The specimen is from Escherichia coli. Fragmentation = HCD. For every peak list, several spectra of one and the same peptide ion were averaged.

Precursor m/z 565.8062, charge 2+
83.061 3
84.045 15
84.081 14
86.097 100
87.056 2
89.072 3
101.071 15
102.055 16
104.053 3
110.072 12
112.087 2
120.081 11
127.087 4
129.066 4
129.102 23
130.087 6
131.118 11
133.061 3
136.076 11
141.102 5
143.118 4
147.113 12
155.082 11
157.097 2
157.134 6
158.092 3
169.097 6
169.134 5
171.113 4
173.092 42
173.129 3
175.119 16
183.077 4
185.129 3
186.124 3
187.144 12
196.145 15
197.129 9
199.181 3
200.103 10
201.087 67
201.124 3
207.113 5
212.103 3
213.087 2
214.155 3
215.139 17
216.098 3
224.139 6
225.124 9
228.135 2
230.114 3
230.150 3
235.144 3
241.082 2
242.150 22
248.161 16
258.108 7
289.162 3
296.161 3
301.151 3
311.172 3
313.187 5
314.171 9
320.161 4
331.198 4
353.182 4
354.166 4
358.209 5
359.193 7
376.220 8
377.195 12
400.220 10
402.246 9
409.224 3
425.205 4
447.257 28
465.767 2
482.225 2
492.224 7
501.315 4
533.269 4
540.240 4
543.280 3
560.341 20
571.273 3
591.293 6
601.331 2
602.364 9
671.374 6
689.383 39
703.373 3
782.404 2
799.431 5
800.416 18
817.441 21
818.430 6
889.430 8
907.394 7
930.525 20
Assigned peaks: [(147.113, "y1"), (248.161, "y2"), (376.220, "y3"), (447.257, "y4"), (560.341, "y5"), (689.383, "y6"), (817.441, "y7"), (409.224, "y7²⁺"), (930.525, "y8"), (465.767, "y8²⁺"), (201.087, "b2"), (314.171, "b3"), (571.273, "b5"), (129.102, "y1-H2O"), (130.087, "y1-NH3"), (230.150, "y2-H2O"), (358.209, "y3-H2O"), (359.193, "y3-NH3"), (671.374, "y6-H2O"), (799.431, "y7-H2O"), (800.416, "y7-NH3"), (400.220, "y7-H2O²⁺"), (183.077, "b2-H2O"), (296.161, "b3-H2O"), (425.205, "b4-NH3"), (173.092, "a2"), (543.280, "a5"), (157.134, "internal-IA-CO"), (185.129, "internal-IA"), (200.103, "internal-AQ"), (212.103, "internal-QT-H2O"), (214.155, "internal-LQ-CO"), (230.114, "internal-QT"), (242.150, "internal-LQ"), (258.108, "internal-QE"), (301.151, "internal-AQT"), (313.187, "internal-IAQ"), (84.045, "imm E-H2O"), (84.081, "imm K-NH3"), (86.097, "imm L/I"), (101.071, "imm Q"), (102.055, "imm E")]
Best candidate: AQ(deam)LQEIAQTK
Estimated confidence: near certain, 99%
Chemical formula: C48H83N13O18; Calculated mass: 1129.5979 Da; Explained intensity: 65%; Protein match: Large ribosomal subunit protein uL11 (rplK, P0A7J7); Position in protein: 104-113; Species: Escherichia coli; Stretches of unproven order: A1-Q2